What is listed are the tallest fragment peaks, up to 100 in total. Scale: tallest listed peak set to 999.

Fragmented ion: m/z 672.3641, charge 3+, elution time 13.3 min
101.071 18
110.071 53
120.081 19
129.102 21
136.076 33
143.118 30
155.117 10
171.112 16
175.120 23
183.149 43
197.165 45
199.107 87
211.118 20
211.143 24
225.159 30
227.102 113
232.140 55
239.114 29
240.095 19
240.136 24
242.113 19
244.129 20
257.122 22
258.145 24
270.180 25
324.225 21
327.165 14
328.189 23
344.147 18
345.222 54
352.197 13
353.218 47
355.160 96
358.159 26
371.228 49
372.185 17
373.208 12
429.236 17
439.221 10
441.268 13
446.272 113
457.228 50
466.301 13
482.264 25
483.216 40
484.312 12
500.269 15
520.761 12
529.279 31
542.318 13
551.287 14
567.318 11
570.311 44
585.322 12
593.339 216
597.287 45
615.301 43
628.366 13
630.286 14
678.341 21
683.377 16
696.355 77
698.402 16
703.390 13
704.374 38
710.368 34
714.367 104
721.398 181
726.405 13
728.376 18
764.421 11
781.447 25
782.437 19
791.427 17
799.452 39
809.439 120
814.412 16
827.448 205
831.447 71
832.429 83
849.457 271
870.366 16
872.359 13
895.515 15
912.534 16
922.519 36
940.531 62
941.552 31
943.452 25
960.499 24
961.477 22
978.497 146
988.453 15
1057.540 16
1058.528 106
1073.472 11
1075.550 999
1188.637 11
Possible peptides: {"EKLEDVLIPEQQFTLGR": "99%"}
Modified residues: none
Elemental formula: C90H147N23O29
Monoisotopic mass: 2014.0735 Da
Share of listed intensity explained: 83%
Bonds covered: 15 of 16
Neutral mass: 2014.070 Da
Order not fixed by the main ion series: E1-K2
Marked peaks: 1075.550 -> y9, 849.457 -> y7, 593.339 -> y5, 827.448 -> b7, 721.398 -> y6, 978.497 -> y8, 809.439 -> b7-H2O, 446.272 -> y4, 227.102 -> internal PE, 1058.528 -> y9-NH3, 714.367 -> b6, 355.160 -> internal PEQ, 199.107 -> internal PE-CO, 832.429 -> y7-NH3, 696.355 -> b6-H2O, 831.447 -> y7-H2O, 940.531 -> b8, 232.140 -> y2, 345.222 -> y3, 457.228 -> internal LEDV, 371.228 -> b3, 353.218 -> b3-H2O, 597.287 -> b5-H2O, 183.149 -> internal IP-CO, 615.301 -> b5, 483.216 -> internal PEQQ, 799.452 -> a7, 704.374 -> y6-NH3, 922.519 -> b8-H2O, 529.279 -> y9-H2O++, 143.118 -> internal LG-CO, 358.159 -> internal LED, 482.264 -> b4-H2O, 258.145 -> b2, 211.143 -> internal IP, 240.136 -> b2-H2O, 960.499 -> y8-H2O, 175.120 -> y1, 328.189 -> internal DVL, 961.477 -> y8-NH3, 257.122 -> internal QQ, 324.225 -> internal LIP, 120.081 -> F immonium, 101.071 -> Q immonium, 344.147 -> internal EDV, 171.112 -> internal LG, 814.412 -> y14-NH3++, 1057.540 -> y9-H2O, 912.534 -> a8, 500.269 -> b4, 630.286 -> internal PEQQF, 703.390 -> y6-H2O, 352.197 -> y6-H2O++, 441.268 -> internal DVLI, 1188.637 -> y10

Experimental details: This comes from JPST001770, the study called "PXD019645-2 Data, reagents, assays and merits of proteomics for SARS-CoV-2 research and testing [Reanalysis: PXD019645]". Digestion enzyme: trypsin. MS/MS acquired on Orbitrap Fusion Lumos.